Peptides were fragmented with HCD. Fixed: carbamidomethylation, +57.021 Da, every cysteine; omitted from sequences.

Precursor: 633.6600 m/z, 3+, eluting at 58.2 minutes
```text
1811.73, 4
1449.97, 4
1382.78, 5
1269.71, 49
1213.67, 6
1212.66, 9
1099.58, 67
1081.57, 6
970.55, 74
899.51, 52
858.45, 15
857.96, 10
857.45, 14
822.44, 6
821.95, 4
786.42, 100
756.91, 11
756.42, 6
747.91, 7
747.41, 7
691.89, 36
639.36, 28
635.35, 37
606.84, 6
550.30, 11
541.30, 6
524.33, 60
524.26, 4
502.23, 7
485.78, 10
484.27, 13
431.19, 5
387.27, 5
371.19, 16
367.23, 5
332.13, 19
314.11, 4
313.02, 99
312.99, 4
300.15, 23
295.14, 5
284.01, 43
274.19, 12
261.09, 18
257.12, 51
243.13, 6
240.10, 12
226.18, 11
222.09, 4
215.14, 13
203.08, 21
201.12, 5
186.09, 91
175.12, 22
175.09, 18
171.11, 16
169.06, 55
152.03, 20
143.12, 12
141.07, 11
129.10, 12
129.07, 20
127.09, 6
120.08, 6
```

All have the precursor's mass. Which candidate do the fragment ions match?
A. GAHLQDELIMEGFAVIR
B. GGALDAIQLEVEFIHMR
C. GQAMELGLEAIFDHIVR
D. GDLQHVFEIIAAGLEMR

Option C.

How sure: 90%
Peak labels: 175.12 y1, 274.19 y2, 387.27 y3, 524.33 y4, 639.36 y5, 786.42 y6, 899.51 y7, 970.55 y8, 485.78 y8^2, 1099.58 y9, 550.30 y9^2, 1212.66 y10, 606.84 y10^2, 1269.71 y11, 635.35 y11^2, 1382.78 y12, 691.89 y12^2, 756.42 y13^2, 821.95 y14^2, 857.45 y15^2, 186.09 b2, 257.12 b3, 1081.57 y9-H2O, 541.30 y9-H2O^2, 747.41 y13-H2O^2, 747.91 y13-NH3^2, 169.06 b2-NH3, 240.10 b3-NH3, 143.12 internal LG-CO, 171.11 internal LG, 175.09 internal AM-CO, 203.08 internal AM, 215.14 internal EL-CO, 243.13 internal EL, 261.09 internal ME, 300.15 internal ELG, 314.11 internal AME-H2O, 332.13 internal AME, 371.19 internal GLEA, 431.19 internal MELG, 120.08 Imm-F